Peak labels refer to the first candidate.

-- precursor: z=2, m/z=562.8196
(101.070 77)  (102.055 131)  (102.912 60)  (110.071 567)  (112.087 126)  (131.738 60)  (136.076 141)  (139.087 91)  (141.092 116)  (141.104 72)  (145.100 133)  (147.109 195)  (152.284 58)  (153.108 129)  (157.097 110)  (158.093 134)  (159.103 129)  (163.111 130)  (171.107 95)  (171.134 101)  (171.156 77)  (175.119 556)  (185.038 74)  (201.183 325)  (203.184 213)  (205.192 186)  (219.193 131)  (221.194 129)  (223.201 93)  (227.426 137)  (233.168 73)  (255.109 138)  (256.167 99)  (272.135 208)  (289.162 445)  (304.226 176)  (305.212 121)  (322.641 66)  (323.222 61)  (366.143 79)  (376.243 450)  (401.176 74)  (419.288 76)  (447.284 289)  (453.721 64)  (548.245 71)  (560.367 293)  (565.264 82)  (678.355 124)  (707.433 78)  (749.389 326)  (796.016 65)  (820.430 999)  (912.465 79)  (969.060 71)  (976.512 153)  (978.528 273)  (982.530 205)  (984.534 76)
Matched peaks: 175.119 y1 | 289.162 y2 | 565.264 y4 | 678.355 y5 | 749.389 y6 | 376.243 b1 | 447.284 b2 | 560.367 b3 | 707.433 b4 | 158.093 y1-17 | 272.135 y2-17 | 401.176 y3-17 | 548.245 y4-17 | 419.288 a2 | 102.055 immonium E | 112.087 immonium R-17 | 305.212 whole tag
Peptide: (+304.21)-AALFENR
Conf.: high, 99%
PTMs: an iTRAQ 8-plex tag on the N-terminus
Molecular formula: C43[13C]7H81N14[15N]O14
Theoretical neutral mass: 1123.6293 Da
Intensity explained: 36%
Bond coverage: 6 of 6
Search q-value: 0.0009
Protein's organism: Capra hircus
Precursor neutral mass: 1123.625 Da
Order not fixed by the main ion series: none

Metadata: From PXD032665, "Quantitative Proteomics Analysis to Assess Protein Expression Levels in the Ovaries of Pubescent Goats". Taxonomy: Capra hircus. The protein sample was treated with trypsin for digestion. Acquisition instrument: Q Exactive HF.